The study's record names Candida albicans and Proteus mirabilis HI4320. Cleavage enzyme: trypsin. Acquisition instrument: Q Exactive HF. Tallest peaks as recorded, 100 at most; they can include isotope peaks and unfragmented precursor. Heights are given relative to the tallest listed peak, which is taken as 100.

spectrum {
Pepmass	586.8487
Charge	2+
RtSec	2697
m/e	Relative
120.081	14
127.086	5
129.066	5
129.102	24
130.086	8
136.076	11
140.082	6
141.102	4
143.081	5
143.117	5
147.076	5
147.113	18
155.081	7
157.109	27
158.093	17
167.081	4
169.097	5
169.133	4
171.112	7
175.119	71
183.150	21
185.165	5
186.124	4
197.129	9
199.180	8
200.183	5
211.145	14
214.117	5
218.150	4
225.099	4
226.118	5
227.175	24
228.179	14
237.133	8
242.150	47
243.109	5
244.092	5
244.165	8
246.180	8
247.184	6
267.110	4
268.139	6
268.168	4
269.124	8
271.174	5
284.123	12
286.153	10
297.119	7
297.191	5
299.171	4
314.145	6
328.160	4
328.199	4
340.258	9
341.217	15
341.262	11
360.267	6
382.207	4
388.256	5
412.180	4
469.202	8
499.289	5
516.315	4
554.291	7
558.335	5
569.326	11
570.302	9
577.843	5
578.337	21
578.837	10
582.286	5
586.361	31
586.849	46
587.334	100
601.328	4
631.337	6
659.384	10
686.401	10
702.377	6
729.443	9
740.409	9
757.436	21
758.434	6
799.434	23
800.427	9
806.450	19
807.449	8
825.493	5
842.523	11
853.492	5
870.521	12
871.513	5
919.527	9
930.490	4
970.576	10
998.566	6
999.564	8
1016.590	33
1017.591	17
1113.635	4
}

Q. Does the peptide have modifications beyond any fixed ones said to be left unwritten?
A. The answer is no.

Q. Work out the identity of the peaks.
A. {"175.12": "y1 +R", "558.34": "y5", "659.38": "y6 +T", "806.45": "y7 +F", "919.53": "y8 +I", "1016.59": "y9 +P", "686.40": "b6", "757.44": "b7 +A", "870.52": "b8 +L", "157.11": "y1-H2O", "158.09": "y1-NH3", "286.15": "y2-NH3", "999.56": "y9-NH3", "237.13": "b2-NH3", "740.41": "b7-NH3", "853.49": "b8-NH3", "729.44": "a7", "842.52": "a8", "577.84": "parent-H2O^2", "578.34": "parent-NH3^2", "586.85": "parent^2", "120.08": "imm(F)", "578.84": "parent-NH3^2 M+1", "758.43": "b7 M+1", "807.45": "y7 M+1", "1017.59": "y9 M+1"}

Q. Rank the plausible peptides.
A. {"RPIFTAALQR": "99%"}
Probable second peptide in the scan: AGLMPADQGIAK, 2+, precursor 586.31. Ions: b2 129.07, y1 147.11, y2 218.15, b3 242.15, y4 388.26, y5 516.32, y6 631.34, y7 702.38, y8 799.43